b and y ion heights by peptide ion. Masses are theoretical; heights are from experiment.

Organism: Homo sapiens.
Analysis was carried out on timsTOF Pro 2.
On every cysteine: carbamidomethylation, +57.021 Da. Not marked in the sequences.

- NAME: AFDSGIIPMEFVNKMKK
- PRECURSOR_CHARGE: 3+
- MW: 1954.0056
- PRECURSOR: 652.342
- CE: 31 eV
#Product m/z;RelativeIntensity;label
626.333;10000;y10^2
682.875;9653;y11^2
591.277;9204;b6
868.957;9053;y15^2
334.140;7910;b3
219.113;6519;b2
811.444;6167;y14^2
534.343;6069;y4
767.928;5869;y13^2
512.286;5820;y8^2
739.417;5820;y12^2
275.208;5273;y2
577.807;4377;y9^2
704.361;4080;b7
942.492;4031;y16^2
406.248;3879;y3
775.390;3782;b14^2
894.523;3730;y7
747.455;3633;y6
1364.743;2935;y11
478.193;2737;b5
1023.566;2090;y8
1251.659;1542;y10
648.386;547;y5
904.957;448;b16^2
1154.606;448;y9

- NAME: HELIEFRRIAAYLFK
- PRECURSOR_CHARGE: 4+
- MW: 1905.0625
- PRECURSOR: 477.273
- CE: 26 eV
#Product m/z;RelativeIntensity;label
541.299;10000;b8^2
750.410;9365;b12^2
806.952;7026;b13^2
641.366;6519;y5
493.277;5381;b4
380.193;5317;b3
294.181;4558;y2

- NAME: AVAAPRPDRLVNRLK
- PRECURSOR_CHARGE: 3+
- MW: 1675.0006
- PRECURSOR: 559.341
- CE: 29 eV
#Product m/z;RelativeIntensity;label
753.455;10000;y13^2
242.150;8862;b3
449.801;6968;y7^2
313.187;6592;b4
467.764;6592;b9^2
742.493;4546;y6
778.421;4319;b8
633.891;1591;y10^2

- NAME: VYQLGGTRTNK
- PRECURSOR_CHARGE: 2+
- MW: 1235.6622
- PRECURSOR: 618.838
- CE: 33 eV
#Product m/z;RelativeIntensity;label
733.395;10000;y7
676.374;8638;y6
619.352;8345;y5
504.282;6567;b4
976.521;6152;b9
846.479;5620;y8
618.325;5503;b6
263.139;5088;b2
391.198;4792;b3
561.303;4380;b5
974.538;4319;y9
1090.564;4202;b10
1137.601;3313;y10
719.372;2603;b7
875.473;1835;b8

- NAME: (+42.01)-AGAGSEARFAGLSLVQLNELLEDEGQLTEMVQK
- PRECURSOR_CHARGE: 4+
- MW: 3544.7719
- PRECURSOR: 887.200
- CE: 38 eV
#Product m/z;RelativeIntensity;label
848.455;10000;y7
374.240;8999;y3
665.841;8369;b14^2
1017.475;8315;b11
424.731;8159;y7^2
609.299;7998;b13^2
957.489;7949;b19^2
581.792;7739;y10^2
892.968;7314;b18^2
1165.101;7104;y20^2
1108.559;6787;y19^2
938.454;6367;y16^2
1217.591;6313;b13
565.783;6055;b12^2
1070.573;6001;b21^2
1162.577;5947;y10
715.375;5791;b15^2
639.306;5684;y11^2
703.827;5630;y12^2
368.189;5527;y6^2
779.405;5420;b16^2
1130.559;5420;b12
1519.731;5420;y13
299.135;5210;b4
742.348;5210;b8
835.947;5210;b17^2
889.416;5210;b9
1014.031;5210;b20^2
1135.095;5156;b22^2
634.323;5107;y5
275.171;5054;y2
976.513;4841;y8
1277.604;4685;y11
505.280;4580;y4
1033.535;4580;y9
386.167;4263;b5
1406.647;4211;y12
586.247;3738;b7
760.369;3630;y13^2
735.371;3369;y6
881.432;3210;y15^2
1059.025;3157;y18^2
1293.670;3052;y23^2
960.453;2737;b10
994.996;2632;y17^2
1429.743;2211;b15
1632.815;1790;y14
1330.675;474;b14

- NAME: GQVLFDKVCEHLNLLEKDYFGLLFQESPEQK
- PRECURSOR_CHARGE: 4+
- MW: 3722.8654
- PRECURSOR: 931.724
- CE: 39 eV
#Product m/z;RelativeIntensity;label
713.861;10000;b12^2
992.468;5791;y8
501.267;5112;y4
496.738;5000;y8^2
717.341;5000;y6
1105.552;4700;y9
1149.586;4399;y19^2
285.156;4285;b3
638.333;3948;y11^2
948.488;3948;b16^2
914.959;3909;y15^2
1366.709;3909;b23^2
793.398;3608;y13^2
1092.565;3496;y18^2
545.308;3420;b5
1225.115;3345;b20^2
398.240;3232;b4
1310.167;3157;b22^2
788.430;2856;b7
588.299;2632;y5
1253.625;2444;b21^2
711.867;2294;y12^2
1313.631;2294;b11
883.967;2256;b15^2
1422.726;2218;y12
845.400;1504;y7
1275.658;1090;y11